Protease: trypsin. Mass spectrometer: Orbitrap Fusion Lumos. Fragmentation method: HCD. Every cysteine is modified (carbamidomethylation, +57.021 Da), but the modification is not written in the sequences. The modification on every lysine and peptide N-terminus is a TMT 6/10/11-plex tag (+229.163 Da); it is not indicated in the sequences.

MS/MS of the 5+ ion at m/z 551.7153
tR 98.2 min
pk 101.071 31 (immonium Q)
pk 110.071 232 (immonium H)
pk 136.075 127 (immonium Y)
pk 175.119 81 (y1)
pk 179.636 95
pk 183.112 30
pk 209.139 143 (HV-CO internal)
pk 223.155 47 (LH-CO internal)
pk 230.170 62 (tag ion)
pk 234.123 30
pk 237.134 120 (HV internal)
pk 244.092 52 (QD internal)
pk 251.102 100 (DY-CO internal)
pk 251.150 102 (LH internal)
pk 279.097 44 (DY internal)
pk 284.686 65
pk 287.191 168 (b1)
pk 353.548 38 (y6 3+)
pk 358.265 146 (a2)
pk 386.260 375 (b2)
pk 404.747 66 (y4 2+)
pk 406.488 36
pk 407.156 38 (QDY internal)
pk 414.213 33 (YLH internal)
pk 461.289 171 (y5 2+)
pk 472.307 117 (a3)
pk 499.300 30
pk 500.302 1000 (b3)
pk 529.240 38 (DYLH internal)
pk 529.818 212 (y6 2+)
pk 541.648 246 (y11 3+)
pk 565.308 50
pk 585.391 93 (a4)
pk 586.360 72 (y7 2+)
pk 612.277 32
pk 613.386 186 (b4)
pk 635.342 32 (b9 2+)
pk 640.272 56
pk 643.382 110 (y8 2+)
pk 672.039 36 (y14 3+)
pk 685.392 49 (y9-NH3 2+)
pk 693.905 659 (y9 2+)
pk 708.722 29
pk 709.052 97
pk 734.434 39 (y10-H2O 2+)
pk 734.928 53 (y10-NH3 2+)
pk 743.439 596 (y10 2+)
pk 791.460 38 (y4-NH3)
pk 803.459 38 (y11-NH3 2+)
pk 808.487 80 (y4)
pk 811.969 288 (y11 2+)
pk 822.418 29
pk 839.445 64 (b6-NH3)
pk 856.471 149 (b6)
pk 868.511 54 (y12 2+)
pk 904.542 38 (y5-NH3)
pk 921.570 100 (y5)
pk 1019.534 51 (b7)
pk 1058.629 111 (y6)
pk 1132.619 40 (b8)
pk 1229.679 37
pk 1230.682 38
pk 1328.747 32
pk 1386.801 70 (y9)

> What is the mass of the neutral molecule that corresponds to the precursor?
2753.540 Da, calculated as (m/z − 1.00728) × 5.

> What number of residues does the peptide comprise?
It has 19 residues.

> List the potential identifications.
GVNLQDYLHVTNIHLFKER [0.99]

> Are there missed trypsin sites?
1 missed: after K17.

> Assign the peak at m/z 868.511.
m/z 868.511 = y12 2+; the last 12 residues (LHVTNIHLFKER), charge 2+.

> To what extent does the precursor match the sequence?
The m/z calculates to 551.7149, so the error is +0.7 ppm.